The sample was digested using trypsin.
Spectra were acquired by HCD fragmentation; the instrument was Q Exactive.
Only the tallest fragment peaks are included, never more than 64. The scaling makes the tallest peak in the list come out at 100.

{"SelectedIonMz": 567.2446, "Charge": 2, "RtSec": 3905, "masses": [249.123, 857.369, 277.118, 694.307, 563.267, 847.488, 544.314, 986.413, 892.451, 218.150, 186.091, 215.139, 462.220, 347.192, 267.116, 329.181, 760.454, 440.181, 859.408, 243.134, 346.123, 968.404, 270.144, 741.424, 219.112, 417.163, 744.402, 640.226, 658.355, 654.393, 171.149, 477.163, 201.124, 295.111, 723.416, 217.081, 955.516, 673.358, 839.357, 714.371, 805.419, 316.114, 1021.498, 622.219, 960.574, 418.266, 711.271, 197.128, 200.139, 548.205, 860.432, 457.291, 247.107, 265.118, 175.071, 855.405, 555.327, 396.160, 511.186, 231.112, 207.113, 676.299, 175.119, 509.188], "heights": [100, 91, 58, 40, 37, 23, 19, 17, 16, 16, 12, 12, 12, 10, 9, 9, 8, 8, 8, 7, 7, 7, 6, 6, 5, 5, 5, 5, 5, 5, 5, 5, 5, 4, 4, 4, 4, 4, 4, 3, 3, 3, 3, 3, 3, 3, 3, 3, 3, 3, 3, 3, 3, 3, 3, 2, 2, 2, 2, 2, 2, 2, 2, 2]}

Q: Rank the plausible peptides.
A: FEYMTDEAK - 0.99

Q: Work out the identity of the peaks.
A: 200.14 (y2-H2O), 201.12 (y2-NH3), 217.08 (int(TD)), 218.15 (y2), 249.12 (a2), 267.12 (int(YM-CO)), 277.12 (b2), 295.11 (int(YM)), 316.11 (int(DEA)), 329.18 (y3-H2O), 346.12 (int(TDE)), 347.19 (y3), 396.16 (int(YMT)), 417.16 (int(TDEA)), 440.18 (b3), 462.22 (y4), 477.16 (int(MTDE)), 511.19 (int(YMTD)), 563.27 (y5), 676.30 (y6-H2O), 694.31 (y6), 839.36 (y7-H2O), 857.37 (y7), 968.40 (y8-H2O), 986.41 (y8)

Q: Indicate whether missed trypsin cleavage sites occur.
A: There are none.

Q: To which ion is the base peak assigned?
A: The ion at m/z 249.123 is a2, corresponding to the first 2 residues (FE), charge 1+, minus CO.

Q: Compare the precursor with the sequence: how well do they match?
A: The error is 0.0 ppm, given a calculated m/z of 567.2446.

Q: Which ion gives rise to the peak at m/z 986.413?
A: The peak at m/z 986.413 comes from y8, that is, the last 8 residues (EYMTDEAK), charge 1+.